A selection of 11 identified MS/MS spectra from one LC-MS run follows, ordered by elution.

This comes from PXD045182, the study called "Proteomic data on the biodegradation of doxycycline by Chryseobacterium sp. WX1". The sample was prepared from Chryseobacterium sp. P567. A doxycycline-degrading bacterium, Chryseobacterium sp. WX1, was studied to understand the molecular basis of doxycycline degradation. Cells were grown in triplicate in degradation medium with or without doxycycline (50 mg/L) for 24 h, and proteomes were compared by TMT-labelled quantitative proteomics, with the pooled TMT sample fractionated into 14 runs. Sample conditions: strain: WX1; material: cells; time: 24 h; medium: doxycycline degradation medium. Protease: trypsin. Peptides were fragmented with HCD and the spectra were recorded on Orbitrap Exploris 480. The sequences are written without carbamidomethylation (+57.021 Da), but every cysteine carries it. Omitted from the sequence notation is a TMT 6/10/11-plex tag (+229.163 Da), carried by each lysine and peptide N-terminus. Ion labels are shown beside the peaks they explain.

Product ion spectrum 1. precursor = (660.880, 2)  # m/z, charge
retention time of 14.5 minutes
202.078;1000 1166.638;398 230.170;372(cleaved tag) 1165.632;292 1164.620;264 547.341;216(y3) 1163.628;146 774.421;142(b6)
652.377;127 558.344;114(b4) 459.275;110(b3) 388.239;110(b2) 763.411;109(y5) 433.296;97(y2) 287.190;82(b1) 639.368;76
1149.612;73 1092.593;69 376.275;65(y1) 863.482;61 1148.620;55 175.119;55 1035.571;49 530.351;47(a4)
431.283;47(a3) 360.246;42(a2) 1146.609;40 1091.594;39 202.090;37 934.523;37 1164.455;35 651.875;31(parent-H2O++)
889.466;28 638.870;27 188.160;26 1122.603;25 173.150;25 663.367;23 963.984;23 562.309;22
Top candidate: GTAVTDNGK - high, 90%
PTMs: only the fixed ones; Elemental formula: C50[13C]8H99N13[15N]2O19; Intensity explained: 34%; Stretches of unproven order: T5-D6

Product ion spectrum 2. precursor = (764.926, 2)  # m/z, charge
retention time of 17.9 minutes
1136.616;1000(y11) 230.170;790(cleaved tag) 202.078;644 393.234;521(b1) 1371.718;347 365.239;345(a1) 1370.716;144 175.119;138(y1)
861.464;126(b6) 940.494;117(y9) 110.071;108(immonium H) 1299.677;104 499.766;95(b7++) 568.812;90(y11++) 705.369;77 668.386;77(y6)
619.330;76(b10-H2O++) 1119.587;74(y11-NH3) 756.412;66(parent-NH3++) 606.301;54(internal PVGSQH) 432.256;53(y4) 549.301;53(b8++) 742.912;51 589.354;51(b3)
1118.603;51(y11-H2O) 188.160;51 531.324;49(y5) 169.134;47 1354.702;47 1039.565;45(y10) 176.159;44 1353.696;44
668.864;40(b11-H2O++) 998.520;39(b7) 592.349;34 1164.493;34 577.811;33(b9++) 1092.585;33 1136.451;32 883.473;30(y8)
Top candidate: YPVGSQHVGTVR - very high, 99%
PTMs: only the fixed ones; Elemental formula: C65[13C]4H110N19[15N]O19; Intensity explained: 70%; Stretches of unproven order: S5-Q6, T10-V11

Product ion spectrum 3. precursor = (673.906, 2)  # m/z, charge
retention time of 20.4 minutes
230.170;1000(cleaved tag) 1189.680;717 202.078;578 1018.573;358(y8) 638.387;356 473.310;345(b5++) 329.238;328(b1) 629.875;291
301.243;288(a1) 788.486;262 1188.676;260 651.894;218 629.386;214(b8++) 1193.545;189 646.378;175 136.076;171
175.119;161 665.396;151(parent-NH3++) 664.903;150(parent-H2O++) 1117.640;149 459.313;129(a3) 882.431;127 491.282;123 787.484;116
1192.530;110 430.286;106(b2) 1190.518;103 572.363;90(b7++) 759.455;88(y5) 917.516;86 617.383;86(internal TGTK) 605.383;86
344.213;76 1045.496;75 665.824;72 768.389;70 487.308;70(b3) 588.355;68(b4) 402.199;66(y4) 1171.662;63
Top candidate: VTGTKPTNA - high, 95%
PTMs: only the fixed ones; Elemental formula: C53[13C]8H105N13[15N]2O18; Intensity explained: 43%; Stretches of unproven order: P6-T7

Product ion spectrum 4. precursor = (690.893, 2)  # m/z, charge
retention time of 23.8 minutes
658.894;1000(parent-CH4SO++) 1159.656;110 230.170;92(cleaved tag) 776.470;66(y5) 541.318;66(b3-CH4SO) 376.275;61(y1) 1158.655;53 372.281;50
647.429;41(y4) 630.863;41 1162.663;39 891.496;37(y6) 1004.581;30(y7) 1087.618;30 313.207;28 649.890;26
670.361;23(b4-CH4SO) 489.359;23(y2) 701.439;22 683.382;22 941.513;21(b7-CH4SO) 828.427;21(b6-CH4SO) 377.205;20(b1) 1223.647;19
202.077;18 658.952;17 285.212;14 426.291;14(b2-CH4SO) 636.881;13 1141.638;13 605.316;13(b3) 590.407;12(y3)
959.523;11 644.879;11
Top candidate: M(ox)IDEGTIK - high, 90%
PTMs: oxidation on M1; Elemental formula: C54[13C]8H107N11[15N]2O19S; Intensity explained: 74%; Stretches of unproven order: none

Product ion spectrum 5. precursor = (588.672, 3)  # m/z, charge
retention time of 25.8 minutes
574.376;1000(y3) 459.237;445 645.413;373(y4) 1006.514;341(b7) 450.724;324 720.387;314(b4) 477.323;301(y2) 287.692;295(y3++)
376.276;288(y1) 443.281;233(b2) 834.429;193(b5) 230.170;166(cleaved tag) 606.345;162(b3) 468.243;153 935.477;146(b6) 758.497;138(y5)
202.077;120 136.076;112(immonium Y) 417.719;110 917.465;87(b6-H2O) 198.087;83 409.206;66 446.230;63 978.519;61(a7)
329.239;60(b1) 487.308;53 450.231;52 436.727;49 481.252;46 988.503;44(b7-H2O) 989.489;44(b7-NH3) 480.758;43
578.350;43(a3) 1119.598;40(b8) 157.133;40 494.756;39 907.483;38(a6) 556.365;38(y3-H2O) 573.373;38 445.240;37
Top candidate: VNYNNTAIAPTK - very high, 99%
PTMs: only the fixed ones; Elemental formula: C73[13C]8H132N18[15N]2O23; Intensity explained: 72%; Stretches of unproven order: none

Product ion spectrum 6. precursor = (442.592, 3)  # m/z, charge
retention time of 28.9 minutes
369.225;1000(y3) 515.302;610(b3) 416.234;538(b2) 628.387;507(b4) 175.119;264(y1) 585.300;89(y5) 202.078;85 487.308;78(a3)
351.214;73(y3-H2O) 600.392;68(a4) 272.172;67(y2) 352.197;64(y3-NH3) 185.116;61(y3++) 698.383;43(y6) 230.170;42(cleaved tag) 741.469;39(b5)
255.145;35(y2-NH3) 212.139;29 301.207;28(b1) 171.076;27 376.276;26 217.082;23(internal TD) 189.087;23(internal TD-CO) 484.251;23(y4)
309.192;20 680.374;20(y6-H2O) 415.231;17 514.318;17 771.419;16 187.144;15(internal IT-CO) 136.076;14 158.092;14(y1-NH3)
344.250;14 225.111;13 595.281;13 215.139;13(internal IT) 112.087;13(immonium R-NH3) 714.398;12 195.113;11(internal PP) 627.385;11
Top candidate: ADVLITDPPR - very high, 99%
PTMs: only the fixed ones; Elemental formula: C56[13C]4H101N14[15N]O18; Intensity explained: 92%; Stretches of unproven order: none

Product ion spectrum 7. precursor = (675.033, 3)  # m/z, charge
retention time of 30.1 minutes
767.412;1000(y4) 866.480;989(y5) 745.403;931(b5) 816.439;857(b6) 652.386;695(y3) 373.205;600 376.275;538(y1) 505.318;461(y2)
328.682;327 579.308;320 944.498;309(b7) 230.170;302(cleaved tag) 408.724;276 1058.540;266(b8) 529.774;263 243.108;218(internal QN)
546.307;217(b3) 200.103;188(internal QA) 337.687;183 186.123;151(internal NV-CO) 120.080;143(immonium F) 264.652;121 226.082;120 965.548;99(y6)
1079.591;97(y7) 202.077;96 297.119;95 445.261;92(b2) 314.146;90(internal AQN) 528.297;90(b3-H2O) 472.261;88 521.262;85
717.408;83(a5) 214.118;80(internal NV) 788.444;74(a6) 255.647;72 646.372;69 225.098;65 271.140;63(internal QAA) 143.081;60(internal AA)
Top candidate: NTTQAAQNVVDFEK - very high, 99%
PTMs: only the fixed ones; Elemental formula: C82[13C]8H145N21[15N]2O29; Intensity explained: 74%; Stretches of unproven order: N1-T2, Q4-A5

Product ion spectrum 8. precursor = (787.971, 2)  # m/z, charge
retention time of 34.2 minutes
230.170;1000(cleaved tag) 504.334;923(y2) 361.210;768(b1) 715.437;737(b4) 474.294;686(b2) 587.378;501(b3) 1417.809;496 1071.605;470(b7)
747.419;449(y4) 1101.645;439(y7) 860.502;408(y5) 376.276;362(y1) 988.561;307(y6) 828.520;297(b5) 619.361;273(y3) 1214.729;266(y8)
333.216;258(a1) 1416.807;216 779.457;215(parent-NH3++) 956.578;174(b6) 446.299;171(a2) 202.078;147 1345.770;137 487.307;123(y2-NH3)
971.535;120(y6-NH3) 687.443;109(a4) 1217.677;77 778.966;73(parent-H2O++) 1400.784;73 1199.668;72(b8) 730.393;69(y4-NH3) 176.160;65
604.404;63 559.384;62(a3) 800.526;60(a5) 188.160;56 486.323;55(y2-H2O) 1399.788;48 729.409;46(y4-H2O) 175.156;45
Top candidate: MILQIQDQK - very high, 99%
PTMs: only the fixed ones; Elemental formula: C64[13C]8H125N15[15N]2O19S; Intensity explained: 87%; Stretches of unproven order: none

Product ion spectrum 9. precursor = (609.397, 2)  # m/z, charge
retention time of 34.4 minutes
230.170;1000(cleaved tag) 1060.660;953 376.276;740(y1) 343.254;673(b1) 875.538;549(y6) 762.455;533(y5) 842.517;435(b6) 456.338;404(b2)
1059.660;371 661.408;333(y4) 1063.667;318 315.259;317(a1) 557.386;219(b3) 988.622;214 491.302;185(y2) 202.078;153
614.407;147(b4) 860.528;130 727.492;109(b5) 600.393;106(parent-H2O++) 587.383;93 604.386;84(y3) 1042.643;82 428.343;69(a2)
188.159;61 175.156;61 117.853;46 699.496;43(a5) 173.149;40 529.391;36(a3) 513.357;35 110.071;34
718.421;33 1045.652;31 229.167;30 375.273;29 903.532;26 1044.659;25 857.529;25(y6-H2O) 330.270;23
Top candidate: LLTGLDK - high, 95%
PTMs: only the fixed ones; Elemental formula: C50[13C]8H102N10[15N]2O15; Intensity explained: 68%; Stretches of unproven order: none

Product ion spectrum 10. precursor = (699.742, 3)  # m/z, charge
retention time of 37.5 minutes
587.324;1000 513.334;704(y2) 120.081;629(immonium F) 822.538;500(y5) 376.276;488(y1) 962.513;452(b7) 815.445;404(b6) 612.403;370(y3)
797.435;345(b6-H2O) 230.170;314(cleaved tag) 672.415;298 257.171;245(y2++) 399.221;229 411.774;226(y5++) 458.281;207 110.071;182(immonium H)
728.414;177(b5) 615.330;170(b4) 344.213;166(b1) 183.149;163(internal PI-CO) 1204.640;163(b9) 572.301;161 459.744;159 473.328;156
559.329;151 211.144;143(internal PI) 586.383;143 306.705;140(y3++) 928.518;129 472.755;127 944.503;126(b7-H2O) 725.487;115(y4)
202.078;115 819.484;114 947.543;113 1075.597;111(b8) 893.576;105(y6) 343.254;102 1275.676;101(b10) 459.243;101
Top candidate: NPSSLSFIEAPIVHK - very high, 99%
PTMs: only the fixed ones; Elemental formula: C91[13C]8H159N21[15N]2O26; Intensity explained: 66%; Stretches of unproven order: P2-S4

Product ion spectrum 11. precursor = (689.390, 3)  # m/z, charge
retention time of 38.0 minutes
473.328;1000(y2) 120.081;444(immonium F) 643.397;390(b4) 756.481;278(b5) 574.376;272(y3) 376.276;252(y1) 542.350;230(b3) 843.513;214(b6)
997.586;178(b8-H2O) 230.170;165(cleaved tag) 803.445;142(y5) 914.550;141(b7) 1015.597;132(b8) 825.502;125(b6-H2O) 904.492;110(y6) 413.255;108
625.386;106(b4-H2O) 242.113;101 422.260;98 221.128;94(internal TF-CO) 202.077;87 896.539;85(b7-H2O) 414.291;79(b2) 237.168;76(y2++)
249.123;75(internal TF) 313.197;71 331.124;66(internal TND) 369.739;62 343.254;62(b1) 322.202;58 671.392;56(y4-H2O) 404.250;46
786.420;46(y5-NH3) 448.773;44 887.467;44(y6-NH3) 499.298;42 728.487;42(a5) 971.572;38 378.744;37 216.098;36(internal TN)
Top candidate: LAQTLSATFTNDTPK - very high, 99%
PTMs: only the fixed ones; Elemental formula: C86[13C]8H154N20[15N]2O29; Intensity explained: 86%; Stretches of unproven order: N11-D12